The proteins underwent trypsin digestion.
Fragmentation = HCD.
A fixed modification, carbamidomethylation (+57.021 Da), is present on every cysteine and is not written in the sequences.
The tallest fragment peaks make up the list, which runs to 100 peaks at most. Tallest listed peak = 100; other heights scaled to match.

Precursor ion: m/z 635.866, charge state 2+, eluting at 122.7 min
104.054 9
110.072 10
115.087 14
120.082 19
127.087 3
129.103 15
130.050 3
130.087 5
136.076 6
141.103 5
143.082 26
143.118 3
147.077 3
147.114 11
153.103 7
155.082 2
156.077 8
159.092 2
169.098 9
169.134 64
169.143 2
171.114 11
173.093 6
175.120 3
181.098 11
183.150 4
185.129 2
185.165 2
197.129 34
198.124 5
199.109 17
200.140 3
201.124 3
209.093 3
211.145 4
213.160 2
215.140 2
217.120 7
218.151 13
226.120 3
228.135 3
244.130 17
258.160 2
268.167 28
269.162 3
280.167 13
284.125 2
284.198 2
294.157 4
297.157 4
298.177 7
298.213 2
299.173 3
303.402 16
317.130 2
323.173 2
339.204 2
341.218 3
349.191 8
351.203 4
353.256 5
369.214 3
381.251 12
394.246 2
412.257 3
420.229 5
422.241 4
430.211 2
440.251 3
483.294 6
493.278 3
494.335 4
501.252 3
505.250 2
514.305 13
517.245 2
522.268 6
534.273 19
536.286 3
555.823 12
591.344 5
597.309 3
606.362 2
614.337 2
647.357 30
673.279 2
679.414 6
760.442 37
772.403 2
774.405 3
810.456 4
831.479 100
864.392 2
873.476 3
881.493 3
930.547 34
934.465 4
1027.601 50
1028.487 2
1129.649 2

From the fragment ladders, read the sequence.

The 2+ precursor at m/z 635.866 corresponds to a neutral mass of 1269.717 Da.

The y ladder begins at 19.018 (water plus a proton) and is read from the C-terminus:
y1 147.114: +128.096 = K
y2 218.151: +71.037 = A
y3 349.191: +131.040 = M
y4 420.229: +71.038 = A
y5 534.273: +114.044 = N
y6 647.357: +113.084 = L/I
y7 760.442: +113.085 = L/I
y8 831.479: +71.037 = A
y9 930.547: +99.068 = V
y10 1027.601: +97.054 = P
From the last y ion to the whole peptide (MH+): 243.12 = possibly D + K, or R + S (order not shown)

The b ladder begins at 1.007 (a proton) and is read from the N-terminus:
b2 143.082: +142.075 = maybe A + A
b3 244.130: +101.048 = T
b5 440.251: +196.121 = possibly P + V (order not shown)

What the steps support is [142.075]TPVALLNAMAK; they leave the rest open. L stands for leucine or isoleucine, which have the same mass.

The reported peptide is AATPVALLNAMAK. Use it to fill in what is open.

The gap of 142.075 is AA, calculated 142.074.
Its calculated mass is 1269.711 Da, and the precursor gives 1269.717.

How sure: 0.99
Annotation: M immonium 104.05; a2 115.09; y1-H2O 129.10; y1-NH3 130.09; b2 143.08; int(VA-CO) 143.12; y1 147.11; int(AT-H2O) 155.08; int(PV-CO) 169.13; int(VA) 171.11; int(AT) 173.09; int(TP-H2O) 181.10; int(AL) 185.13; int(PV) 197.13; int(TP) 199.11; y2-H2O 200.14; y2-NH3 201.12; y2 218.15; b3-H2O 226.12; int(LN) 228.14; b3 244.13; int(PVA) 268.17; int(TPV-H2O) 280.17; int(VAL) 284.20; int(TPV) 298.18; int(ALL) 298.21; int(LNA) 299.17; int(NAM) 317.13; b4-H2O 323.17; int(LLN) 341.22; y3 349.19; int(ATPV) 369.21; int(PVAL) 381.25; a5 412.26; y4 420.23; b5-H2O 422.24; int(LNAM) 430.21; b5 440.25; b6-H2O 493.28; int(PVALL) 494.34; y10++ 514.31; y5-NH3 517.25; y5 534.27; y11-H2O++ 555.82; y12-H2O++ 591.34; b7-H2O 606.36; y6 647.36; y7 760.44; y8 831.48; y9 930.55; y10 1027.60